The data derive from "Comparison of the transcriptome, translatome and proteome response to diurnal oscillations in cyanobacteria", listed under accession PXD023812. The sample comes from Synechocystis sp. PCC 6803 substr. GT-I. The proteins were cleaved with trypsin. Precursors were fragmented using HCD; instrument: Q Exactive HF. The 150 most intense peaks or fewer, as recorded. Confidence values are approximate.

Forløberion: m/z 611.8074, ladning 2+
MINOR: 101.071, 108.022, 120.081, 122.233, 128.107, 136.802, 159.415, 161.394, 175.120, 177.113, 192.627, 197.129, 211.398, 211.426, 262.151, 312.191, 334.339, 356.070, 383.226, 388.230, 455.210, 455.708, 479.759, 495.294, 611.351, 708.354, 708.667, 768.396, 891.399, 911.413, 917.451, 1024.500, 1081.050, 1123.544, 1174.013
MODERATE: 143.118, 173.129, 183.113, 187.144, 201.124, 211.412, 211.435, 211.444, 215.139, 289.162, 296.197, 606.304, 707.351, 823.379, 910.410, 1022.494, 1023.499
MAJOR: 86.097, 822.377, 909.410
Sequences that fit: {"VTLSN[+0.9840]TSMVGGR": "confident"}
Modified residues: deamidation on N5
Molecular formula: C49H87N15O19S
Monoisotopic mass: 1221.6023 Da
Error: -1.7 ppm
Share of listed intensity explained: 79%
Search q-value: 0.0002
Source protein: Photosystem II CP43 reaction center protein (psbC, P09193)
Location: 2-13
Observed mass: 1221.600 Da
Residues the ladder does not order: S7-M8
Fragment ions: 86.097 (immonium L/I); 173.129 (a2); 175.120 (y1); 183.113 (b2-H2O); 187.144 (internal-TL-CO); 197.129 (internal-TL-H2O); 201.124 (b2); 215.139 (internal-TL); 289.162 (y3); 296.197 (b3-H2O); 383.226 (b4-H2O); 388.230 (y4); 455.210 (y9²⁺); 455.708 (y9²⁺ M+1); 606.304 (y6); 707.351 (y7); 708.354 (y7 M+1); 822.377 (y8); 823.379 (y8 M+1); 891.399 (y9-H2O); 909.410 (y9); 910.410 (y9 M+1); 911.413 (y9 M+2); 1022.494 (y10); 1023.499 (y10 M+1); 1024.500 (y10 M+2); 1123.544 (y11)